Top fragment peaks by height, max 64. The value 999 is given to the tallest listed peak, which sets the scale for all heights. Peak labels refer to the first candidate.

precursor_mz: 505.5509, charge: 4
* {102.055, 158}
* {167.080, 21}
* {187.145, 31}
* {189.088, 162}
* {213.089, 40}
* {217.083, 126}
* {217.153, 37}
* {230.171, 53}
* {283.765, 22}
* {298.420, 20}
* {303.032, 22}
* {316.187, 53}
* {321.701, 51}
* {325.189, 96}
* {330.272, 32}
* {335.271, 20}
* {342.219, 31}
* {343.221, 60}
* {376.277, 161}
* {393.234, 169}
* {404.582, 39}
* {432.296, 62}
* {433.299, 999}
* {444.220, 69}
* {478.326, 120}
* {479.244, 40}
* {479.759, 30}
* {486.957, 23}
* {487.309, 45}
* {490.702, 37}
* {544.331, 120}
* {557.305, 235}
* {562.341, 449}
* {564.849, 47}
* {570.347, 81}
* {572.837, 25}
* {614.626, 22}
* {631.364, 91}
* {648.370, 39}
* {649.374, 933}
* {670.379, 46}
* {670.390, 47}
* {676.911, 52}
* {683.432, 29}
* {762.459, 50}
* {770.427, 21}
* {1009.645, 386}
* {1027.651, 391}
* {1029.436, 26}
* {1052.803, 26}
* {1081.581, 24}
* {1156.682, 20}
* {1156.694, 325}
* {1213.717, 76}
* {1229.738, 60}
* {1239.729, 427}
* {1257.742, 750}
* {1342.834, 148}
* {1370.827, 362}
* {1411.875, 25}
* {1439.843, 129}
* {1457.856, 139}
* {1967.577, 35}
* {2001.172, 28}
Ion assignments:
y2+	433.299
y4+	649.374
b9+	1257.742
y3+	562.341
b9-H2O+	1239.729
b7+	1027.651
b7-H2O+	1009.645
b10+	1370.827
b8+	1156.694
b5+	557.305
internal SE-CO	189.088
y1+	376.277
immonium E	102.055
a10+	1342.834
b11+	1457.856
b11-H2O+	1439.843
internal SE	217.083
y3-H2O+	544.331
y4++	325.189
y4-H2O+	631.364
b4+	444.220
b7+++	343.221
a9+	1229.738
y4-H2O++	316.187
tag ion	230.171
b10-H2O++	676.911
y5+	762.459
b6+	670.390
internal K[+229.1629]E	487.309
y2++	217.153
Likeliest peptide: GRTELLK[+229.1629]ETISEGK[+229.1629] - near certain
Bond coverage: 10 of 13 | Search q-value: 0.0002 | Protein match: Myelin-oligodendrocyte glycoprotein (Mog, Q61885) | Protein's organism: Mus musculus | Measured neutral mass: 2018.174 Da

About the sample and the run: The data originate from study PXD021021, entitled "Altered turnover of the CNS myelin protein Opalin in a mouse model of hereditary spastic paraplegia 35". The sample derives from Mus musculus. Experimental condition: material: brain myelin; mixed conditions: wild type and FA2H knockout at 6, 13 and 17 months. The proteins underwent trypsin digestion. The data come from LTQ Orbitrap Velos. Where isotope peaks gave a fragment's charge, it was converted to its singly charged m/z.